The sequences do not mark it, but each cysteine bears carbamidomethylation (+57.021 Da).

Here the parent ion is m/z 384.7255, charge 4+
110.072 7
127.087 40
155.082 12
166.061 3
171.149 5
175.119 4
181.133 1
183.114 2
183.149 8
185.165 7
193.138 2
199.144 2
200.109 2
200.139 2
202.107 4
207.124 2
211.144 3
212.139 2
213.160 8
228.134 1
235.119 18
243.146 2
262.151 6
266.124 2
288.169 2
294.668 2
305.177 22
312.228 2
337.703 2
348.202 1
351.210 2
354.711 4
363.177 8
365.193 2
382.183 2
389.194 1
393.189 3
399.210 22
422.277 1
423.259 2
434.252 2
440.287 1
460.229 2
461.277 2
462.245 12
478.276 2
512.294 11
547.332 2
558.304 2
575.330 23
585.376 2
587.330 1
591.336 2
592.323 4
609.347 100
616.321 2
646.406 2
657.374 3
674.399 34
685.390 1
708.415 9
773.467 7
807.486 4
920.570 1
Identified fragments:
110.07  imm(H)
127.09  a2
155.08  b2
171.15  int(VV-CO)
175.12  y1
183.15  int(PL-CO)
185.17  int(VL-CO)
199.14  int(VV)
200.11  y3 2+
200.14  int(QV-CO)
207.12  int(PH-CO)
211.14  int(PL)
213.16  int(VL)
228.13  int(QV)
235.12  int(PH)
262.15  y2
266.12  int(HQ)
305.18  y5 2+
312.23  int(VLV)
348.20  int(PLH)
354.71  y6 2+
363.18  int(PHQ)
365.19  int(HQV)
382.18  y3-NH3
389.19  b4
399.21  y3
440.29  int(QVLV)
460.23  int(PPHQ)
461.28  y12 3+
462.25  int(PHQV)
478.28  int(HQVL)
512.29  y4
575.33  int(PHQVL)
591.34  y5-H2O
592.32  y5-NH3
609.35  y5
616.32  b6
674.40  int(PHQVLV)
708.42  y6
807.49  y7
920.57  y8
Likeliest peptide: GPPHQVLVVPLHSR
Confidence: secure
PTMs: none; Elemental formula: C70H114N22O17; Error: -0.2 ppm; Matched intensity: 89%; Bonds covered: 10 of 13; Protein match: Pre-rRNA-processing protein TSR1 homolog (TSR1, Q2NL82); Species: Homo sapiens; Neutral mass: 1534.873 Da

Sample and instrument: Source organism: Homo sapiens. Fragmentation: HCD.